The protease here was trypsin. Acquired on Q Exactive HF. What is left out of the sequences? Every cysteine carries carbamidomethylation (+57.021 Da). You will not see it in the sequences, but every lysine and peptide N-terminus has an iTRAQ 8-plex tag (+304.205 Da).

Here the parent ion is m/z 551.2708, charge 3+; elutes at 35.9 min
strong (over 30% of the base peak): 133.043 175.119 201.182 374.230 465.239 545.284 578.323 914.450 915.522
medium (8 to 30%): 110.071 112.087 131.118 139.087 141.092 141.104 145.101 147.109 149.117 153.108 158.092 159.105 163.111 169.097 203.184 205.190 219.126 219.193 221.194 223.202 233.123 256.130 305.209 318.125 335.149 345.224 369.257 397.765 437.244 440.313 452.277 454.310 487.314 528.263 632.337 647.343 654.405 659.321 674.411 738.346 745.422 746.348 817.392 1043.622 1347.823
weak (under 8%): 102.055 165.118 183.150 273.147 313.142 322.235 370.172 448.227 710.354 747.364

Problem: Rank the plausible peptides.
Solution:
  CLCPASNPLCR (99%)

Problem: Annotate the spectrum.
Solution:
mz,ion
175.119,y1 +R
335.149,y2 +C
448.227,y3 +L
545.284,y4 +P
273.147,y4^2
659.321,y5 +N
746.348,y6 +S
817.392,y7 +A
914.450,y8 +P
465.239,b1 +C
578.323,b2 +L
738.346,b3 +C
158.092,y1-NH3
318.125,y2-NH3
528.263,y4-NH3
437.244,a1
710.354,a3
370.172,internal-PASN
112.087,imm. R-NH3
133.043,imm. C(cam)
305.209,intact tag